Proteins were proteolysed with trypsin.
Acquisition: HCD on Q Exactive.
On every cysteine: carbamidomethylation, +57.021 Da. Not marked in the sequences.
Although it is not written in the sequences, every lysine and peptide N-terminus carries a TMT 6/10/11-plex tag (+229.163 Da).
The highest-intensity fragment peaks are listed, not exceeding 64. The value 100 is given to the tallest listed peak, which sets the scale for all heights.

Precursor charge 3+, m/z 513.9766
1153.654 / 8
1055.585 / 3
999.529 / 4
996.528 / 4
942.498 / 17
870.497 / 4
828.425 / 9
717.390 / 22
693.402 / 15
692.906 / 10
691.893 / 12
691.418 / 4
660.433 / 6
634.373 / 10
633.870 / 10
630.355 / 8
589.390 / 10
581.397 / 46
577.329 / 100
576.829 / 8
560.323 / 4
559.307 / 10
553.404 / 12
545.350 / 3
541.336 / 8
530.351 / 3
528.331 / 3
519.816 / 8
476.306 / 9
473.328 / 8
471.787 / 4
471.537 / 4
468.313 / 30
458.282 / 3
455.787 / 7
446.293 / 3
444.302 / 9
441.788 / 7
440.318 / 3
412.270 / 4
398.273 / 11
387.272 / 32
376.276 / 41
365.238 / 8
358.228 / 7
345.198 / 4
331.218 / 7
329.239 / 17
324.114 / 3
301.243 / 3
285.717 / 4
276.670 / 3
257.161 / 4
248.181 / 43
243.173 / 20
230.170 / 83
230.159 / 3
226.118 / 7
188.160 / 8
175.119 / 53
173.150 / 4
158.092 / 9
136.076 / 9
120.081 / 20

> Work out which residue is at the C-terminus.
R = arginine.

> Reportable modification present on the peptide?
No, none.

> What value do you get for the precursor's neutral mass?
(m/z − 1.00728) × 3 = 1538.908 Da.

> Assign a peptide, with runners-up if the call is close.
* VRLPQSAGDLVR (prob. 99%)

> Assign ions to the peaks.
y1 +R at 175.12, y3 +LV at 387.27, y6 +AGD at 630.36, y7 +S at 717.39, y9 +PQ at 942.50, y10 +L at 1055.59, b1 +V at 329.24, b2++ +R at 243.17, b5++ +LPQ at 412.27, b6++ +S at 455.79, b8++ +AG at 519.82, b9 +D at 1153.65, b9++ at 577.33, b10++ +L at 633.87, y1-NH3 at 158.09, y2-NH3 at 257.16, y8-NH3 at 828.43, b2-NH3 at 468.31, b3-NH3 at 581.40, a1 at 301.24, internal PQ at 226.12, whole tag at 230.17, b10++ isotope at 634.37

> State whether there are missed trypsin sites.
Number missed: 1, directly after R2.

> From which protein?
Protein N-terminal asparagine amidohydrolase (NTAN1, Q96AB6), residues 10 to 21.

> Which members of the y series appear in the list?
y1, y3, y6, y7, y9 and y10.